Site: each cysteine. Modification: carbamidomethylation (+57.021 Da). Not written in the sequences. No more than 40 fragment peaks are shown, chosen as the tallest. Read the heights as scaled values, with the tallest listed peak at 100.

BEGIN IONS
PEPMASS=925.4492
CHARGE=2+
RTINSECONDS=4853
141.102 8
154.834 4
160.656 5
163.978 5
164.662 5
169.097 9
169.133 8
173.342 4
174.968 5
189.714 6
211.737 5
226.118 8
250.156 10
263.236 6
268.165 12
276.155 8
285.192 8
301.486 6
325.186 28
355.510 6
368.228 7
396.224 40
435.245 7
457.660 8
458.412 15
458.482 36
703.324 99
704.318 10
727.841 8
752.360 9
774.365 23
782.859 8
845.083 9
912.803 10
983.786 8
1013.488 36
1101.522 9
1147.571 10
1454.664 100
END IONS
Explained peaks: 276.155 = y2; 703.324 = y7; 774.365 = y8; 1013.488 = y11; 1454.664 = y15; 727.841 = y15(2+); 169.097 = b2; 268.165 = b3; 396.224 = b4; 1147.571 = b12; 782.859 = y16-H2O(2+); 250.156 = b3-H2O; 141.102 = a2; 368.228 = a4; 226.118 = internal QP; 325.186 = internal PVQ
Possible peptides:
  APVQPQQ[Deamidated]SPAAAPGGTDEK: uncertain
  APVQPQ[Deamidated]QSPAAAPGGTDEK: outside chance
The fragments leave the site open.
Taxon: Homo sapiens

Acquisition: The sample was prepared from Homo sapiens. The sample: strain: U2OS; material: whole cell lysate; method: SILAC (light vs heavy arginine), Q Exactive Top10 DDA. The peptides come from proteins digested with trypsin. Fragmentation used: HCD.